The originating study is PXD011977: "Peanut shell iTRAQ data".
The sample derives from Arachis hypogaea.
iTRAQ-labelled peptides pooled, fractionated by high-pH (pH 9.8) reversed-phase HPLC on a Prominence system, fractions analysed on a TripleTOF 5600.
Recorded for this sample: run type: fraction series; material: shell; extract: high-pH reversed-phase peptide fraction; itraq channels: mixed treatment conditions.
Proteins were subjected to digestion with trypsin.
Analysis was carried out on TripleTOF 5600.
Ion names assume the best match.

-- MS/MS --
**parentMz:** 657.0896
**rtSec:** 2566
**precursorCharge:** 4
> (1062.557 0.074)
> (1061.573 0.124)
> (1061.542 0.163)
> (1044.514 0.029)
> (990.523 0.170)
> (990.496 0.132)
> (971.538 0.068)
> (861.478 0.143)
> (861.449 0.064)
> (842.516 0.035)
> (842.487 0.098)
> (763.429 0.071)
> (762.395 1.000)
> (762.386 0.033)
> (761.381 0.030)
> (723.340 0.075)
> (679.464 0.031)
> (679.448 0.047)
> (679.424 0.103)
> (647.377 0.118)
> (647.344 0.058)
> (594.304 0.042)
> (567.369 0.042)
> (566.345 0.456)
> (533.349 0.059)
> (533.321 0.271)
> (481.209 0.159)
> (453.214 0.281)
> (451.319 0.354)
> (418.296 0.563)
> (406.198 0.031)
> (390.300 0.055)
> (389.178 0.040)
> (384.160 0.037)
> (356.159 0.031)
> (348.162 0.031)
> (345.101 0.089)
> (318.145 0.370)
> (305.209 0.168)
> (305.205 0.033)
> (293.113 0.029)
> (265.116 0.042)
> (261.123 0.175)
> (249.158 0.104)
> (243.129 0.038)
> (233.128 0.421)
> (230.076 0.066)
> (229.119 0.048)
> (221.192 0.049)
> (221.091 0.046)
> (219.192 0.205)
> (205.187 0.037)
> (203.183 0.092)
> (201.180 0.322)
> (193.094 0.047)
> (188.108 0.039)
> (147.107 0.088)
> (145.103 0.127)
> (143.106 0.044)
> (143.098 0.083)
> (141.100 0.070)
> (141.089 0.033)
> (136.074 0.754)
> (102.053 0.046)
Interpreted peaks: 451.319 = y1 +K(+304.21); 566.345 = y2 +D; 679.424 = y3 +L; 842.487 = y4 +Y; 971.538 = y5 +E; 418.296 = b1 +(+304.21)-I; 533.321 = b2 +N(+0.98); 647.377 = b3 +N; 762.395 = b4 +D; 861.449 = b5 +V; 990.496 = b6 +E; 1061.542 = b7 +A; 1044.514 = b7-17; 390.300 = a1; 221.091 = int YG; 229.119 = int VE; 230.076 = int N(+0.98)N; 233.128 = int PY-28; 261.123 = int PY; 265.116 = int EY-28; 293.113 = int EY; 318.145 = int PYG; 345.101 = int N(+0.98)ND; 406.198 = int YIE; 481.209 = int PYGY; 136.074 = immonium Y
Assignment: (+304.21)-IN(+0.98)NDVEAPYGYIEYLDK(+304.21) (confidence 95%)
Formula: C106[13C]14H181N25[15N]2O38 | Calculated mass: 2624.3471 Da | Mass error: -6.8 ppm | Share of listed intensity explained: 65%